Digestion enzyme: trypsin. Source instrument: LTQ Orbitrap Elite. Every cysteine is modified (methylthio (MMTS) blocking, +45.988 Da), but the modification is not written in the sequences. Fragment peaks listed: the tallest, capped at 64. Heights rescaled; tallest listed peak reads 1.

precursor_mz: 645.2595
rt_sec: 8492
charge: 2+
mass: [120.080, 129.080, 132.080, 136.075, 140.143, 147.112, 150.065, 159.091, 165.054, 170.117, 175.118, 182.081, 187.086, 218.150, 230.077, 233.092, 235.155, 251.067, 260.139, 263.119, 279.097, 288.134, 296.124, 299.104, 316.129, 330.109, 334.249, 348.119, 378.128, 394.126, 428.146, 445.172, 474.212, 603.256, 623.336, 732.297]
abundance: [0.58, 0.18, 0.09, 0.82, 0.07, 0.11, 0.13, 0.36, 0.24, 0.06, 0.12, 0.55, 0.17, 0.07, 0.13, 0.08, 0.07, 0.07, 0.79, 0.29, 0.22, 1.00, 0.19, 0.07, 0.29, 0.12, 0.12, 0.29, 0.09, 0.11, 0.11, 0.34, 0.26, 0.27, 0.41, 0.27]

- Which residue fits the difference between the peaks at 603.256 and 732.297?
  The gap is 129.041, which matches glutamate (E), residue mass 129.043.

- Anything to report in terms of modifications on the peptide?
  None to report.

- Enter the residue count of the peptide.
  A total of 9 residues.

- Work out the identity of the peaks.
  182.081 y1 +Y
296.124 y2 +N
288.134 b2 +TW
474.212 b3 +W
603.256 b4 +E
732.297 b5 +E
279.097 y2-NH3
394.126 y3-NH3
260.139 a2
230.077 DN internal
316.129 WE internal
445.172 WEE internal
120.080 imm F
136.075 imm Y
159.091 imm W

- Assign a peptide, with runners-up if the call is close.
  TWWEEFDNY
Estimated confidence: 99%
Alternatives: none in contention

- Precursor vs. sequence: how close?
  Calculated m/z 645.2591 implies an error of +0.6 ppm.

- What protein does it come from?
  Venom allergen/ancylostoma secreted protein-like 7 isoform 1 (G4XWX4), residues 131 to 139 (shared; other genes: 1).

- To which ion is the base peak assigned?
  The signal at m/z 288.134 corresponds to b2, namely the first 2 residues (TW), charge 1+.